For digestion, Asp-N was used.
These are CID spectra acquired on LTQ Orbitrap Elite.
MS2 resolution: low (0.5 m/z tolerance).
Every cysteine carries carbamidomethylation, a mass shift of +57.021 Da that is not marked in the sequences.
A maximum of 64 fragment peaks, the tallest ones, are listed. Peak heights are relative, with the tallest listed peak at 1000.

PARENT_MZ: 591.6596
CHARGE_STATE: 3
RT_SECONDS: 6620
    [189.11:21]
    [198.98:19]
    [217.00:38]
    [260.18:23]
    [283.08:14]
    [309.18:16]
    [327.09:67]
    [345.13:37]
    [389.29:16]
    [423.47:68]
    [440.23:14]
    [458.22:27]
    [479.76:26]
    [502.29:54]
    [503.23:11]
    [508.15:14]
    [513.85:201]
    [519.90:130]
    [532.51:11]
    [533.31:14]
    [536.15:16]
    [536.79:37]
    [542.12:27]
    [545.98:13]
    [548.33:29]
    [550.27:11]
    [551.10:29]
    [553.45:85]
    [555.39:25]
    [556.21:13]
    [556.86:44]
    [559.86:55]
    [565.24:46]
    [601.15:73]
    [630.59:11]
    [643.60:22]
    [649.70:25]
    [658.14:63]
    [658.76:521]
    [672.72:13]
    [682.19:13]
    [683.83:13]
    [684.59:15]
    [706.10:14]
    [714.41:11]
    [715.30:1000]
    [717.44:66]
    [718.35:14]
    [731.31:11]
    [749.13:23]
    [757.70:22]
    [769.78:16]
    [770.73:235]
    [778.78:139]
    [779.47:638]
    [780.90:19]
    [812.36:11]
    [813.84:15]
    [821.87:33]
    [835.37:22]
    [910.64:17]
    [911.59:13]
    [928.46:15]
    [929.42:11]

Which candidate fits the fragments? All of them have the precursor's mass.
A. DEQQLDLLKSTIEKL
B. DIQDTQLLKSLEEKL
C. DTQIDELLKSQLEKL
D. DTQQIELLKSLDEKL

Pick C, DTQIDELLKSQLEKL.

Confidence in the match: near certain, 99%
Peak identities: 189.11 a2+ | 217.00 b2+ | 260.18 y2+ | 327.09 b3-H2O+ | 345.13 b3+ | 423.47 y7++ | 458.22 b4+ | 479.76 y8++ | 502.29 y4+ | 503.23 y4+ isotope | 513.85 y13-H2O+++ | 519.90 b9-H2O++ or y13+++ | 553.45 y14+++ | 658.76 y11++ | 715.30 y12++ | 717.44 y6+ | 718.35 y6+ isotope | 778.78 y13++